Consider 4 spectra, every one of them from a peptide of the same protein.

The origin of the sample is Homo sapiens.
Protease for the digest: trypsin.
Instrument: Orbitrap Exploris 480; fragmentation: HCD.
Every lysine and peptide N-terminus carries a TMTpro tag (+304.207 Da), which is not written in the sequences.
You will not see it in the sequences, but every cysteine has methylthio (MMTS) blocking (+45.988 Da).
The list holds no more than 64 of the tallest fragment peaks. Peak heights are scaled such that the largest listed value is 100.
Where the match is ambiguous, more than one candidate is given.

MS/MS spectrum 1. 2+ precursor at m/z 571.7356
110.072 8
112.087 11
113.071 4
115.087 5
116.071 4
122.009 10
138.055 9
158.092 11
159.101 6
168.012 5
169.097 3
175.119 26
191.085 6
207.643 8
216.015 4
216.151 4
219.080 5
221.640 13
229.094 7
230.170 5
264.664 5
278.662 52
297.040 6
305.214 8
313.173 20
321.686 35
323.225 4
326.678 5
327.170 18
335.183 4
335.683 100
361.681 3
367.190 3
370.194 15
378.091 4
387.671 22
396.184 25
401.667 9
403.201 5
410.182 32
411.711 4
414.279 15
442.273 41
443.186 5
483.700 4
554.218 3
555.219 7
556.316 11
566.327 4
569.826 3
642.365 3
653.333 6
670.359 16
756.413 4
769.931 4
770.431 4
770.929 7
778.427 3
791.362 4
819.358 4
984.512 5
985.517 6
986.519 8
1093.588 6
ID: HNNCM[Oxidation]AS
Assignment confidence: fairly confident, 95%
What each peak is: 442.273 (b1); 556.316 (b2); 670.359 (b3); 819.358 (b4); 410.182 (b4^2); 483.700 (b5^2); 653.333 (b3-17); 401.667 (b4-17^2); 414.279 (a1); 642.365 (a3); 791.362 (a4); 378.091 (internal NNC); 110.072 (Imm-H); 305.214 (cleaved tag)

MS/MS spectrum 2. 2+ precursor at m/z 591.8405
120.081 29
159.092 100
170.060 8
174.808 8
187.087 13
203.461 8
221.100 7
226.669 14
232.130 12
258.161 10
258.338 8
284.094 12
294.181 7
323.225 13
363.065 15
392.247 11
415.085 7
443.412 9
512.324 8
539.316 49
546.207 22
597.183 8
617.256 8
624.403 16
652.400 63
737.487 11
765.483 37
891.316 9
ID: SFLIWVN
Assignment confidence: fairly confident, 95%
What each peak is: 232.130 (y2); 392.247 (b1); 539.316 (b2); 652.400 (b3); 765.483 (b4); 624.403 (a3); 737.487 (a4); 512.324 (internal LIWV); 120.081 (Imm-F); 159.092 (Imm-W)

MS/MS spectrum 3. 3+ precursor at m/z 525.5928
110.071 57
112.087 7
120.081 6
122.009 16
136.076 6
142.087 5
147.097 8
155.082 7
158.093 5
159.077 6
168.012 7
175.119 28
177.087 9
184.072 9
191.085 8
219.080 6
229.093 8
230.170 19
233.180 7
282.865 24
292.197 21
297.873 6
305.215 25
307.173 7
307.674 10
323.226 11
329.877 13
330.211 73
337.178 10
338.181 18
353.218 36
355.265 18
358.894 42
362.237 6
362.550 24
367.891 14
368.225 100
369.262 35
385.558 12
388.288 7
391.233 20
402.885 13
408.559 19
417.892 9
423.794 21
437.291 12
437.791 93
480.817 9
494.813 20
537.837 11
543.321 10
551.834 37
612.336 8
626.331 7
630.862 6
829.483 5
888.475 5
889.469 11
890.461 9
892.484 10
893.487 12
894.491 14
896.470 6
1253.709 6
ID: KHNNCM[Oxidation]AS
Assignment confidence: confident, 99%
What each peak is: 177.087 (y2); 369.262 (b1^2); 437.791 (b2^2); 494.813 (b3^2); 551.834 (b4^2); 626.331 (b5^2); 159.077 (y2-18); 543.321 (b4-17^2); 110.071 (Imm-H); 305.215 (cleaved tag)

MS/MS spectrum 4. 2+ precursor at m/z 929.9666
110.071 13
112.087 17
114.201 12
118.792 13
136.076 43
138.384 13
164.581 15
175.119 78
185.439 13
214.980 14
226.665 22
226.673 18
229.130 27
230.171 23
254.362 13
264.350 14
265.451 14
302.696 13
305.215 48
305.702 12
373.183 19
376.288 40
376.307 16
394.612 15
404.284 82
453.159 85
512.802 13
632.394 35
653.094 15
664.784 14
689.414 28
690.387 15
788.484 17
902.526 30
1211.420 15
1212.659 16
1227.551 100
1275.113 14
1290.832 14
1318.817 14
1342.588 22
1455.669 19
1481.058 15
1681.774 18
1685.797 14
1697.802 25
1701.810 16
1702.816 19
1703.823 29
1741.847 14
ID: VIDGVNYLIDCER
Assignment confidence: confident, 99%
What each peak is: 175.119 (y1); 453.159 (y3); 1227.551 (y10); 1342.588 (y11); 1455.669 (y12); 404.284 (b1); 632.394 (b3); 689.414 (b4); 788.484 (b5); 902.526 (b6); 376.288 (a1); 112.087 (Imm-R-17); 136.076 (Imm-Y); 305.215 (cleaved tag)

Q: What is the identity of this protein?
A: Creatine kinase U-type, mitochondrial (CKMT1A, P12532).

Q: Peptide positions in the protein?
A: KHNNCMAS (58-65), HNNCMAS (59-65), SFLIWVN (257-263), VIDGVNYLIDCER (386-398).

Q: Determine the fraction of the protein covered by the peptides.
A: Sequence coverage is 7% (28 of 417 residues).